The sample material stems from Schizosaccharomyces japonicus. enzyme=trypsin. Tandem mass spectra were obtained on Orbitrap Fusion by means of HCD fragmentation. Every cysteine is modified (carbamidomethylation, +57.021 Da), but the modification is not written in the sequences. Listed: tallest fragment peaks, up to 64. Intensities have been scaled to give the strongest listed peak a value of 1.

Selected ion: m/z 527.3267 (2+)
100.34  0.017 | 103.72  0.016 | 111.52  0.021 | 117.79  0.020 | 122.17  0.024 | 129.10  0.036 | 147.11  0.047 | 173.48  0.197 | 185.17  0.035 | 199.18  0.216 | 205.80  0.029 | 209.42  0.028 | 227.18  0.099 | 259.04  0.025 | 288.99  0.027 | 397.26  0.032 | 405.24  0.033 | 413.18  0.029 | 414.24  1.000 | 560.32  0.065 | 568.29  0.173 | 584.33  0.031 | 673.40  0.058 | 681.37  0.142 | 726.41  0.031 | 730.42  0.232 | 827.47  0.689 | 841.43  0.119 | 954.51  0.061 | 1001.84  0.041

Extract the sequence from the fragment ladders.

Converting the precursor at m/z 527.3267 (2+) to neutral mass gives 1052.639 Da.

y-ion ladder, read starting at the C-terminus, from H2O plus a proton (19.018):
y1 147.11: +128.09 = K
y3 397.26: +250.15 = possibly H + L/I (order not shown)
y4 560.32: +163.06 = Y
y5 673.40: +113.08 = L/I
y6 730.42: +57.02 = G
y7 827.47: +97.05 = P
Delta mass, final y ion to intact peptide (MH+): 226.18 = a gap consistent with L/I + L/I

Sequence with mass gaps: [226.18]PGLY[250.15]K. Read L as L or I.

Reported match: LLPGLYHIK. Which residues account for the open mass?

The gap of 226.18 is LL, calculated 226.168.
The gap of 250.15 is HI, calculated 250.143.
Its calculated mass is 1052.638 Da, and the precursor gives 1052.639.

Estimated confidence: 99%
Assignments:
129.10  y1-H2O
147.11  y1
199.18  a2
227.18  b2
397.26  y3
414.24  y7++
560.32  y4
568.29  internal PGLYH
673.40  y5
681.37  internal PGLYHI
730.42  y6
827.47  y7